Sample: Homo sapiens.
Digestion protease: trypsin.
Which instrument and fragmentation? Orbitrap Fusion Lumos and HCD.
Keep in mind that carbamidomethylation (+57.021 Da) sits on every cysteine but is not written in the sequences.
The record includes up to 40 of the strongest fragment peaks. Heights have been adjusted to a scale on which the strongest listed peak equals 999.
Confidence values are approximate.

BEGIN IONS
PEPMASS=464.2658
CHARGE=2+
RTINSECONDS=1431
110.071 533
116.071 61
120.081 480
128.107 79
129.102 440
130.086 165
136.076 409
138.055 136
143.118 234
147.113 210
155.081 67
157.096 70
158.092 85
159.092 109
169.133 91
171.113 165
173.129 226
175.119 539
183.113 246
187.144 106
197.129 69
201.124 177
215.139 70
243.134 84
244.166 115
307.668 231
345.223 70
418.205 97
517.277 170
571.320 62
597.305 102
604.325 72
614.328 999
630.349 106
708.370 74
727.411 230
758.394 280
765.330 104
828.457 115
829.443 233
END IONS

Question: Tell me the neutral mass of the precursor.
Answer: That works out to 926.517 Da: (m/z − 1.00728) × 2.

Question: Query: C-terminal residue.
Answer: Residue: arginine (R).

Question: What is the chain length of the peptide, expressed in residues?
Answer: The peptide is 8 residues long.

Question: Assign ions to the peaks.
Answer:
175.119	y1 +R
418.205	y3 +NE
517.277	y4 +V
614.328	y5 +P
307.668	y5++
727.411	y6 +L
828.457	y7 +T
201.124	b2 +VT
158.092	y1-NH3
597.305	y5-NH3
183.113	b2-H2O
173.129	a2
169.133	internal PV-CO
187.144	internal TL-CO
197.129	internal PV
215.139	internal TL

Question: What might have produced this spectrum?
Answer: VTLPVNER
Confidence: 0.99

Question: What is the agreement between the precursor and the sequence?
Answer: The calculated m/z is 464.2665, so the error is -1.6 ppm.

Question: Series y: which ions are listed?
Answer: y1, y3, y4, y5, y6 and y7.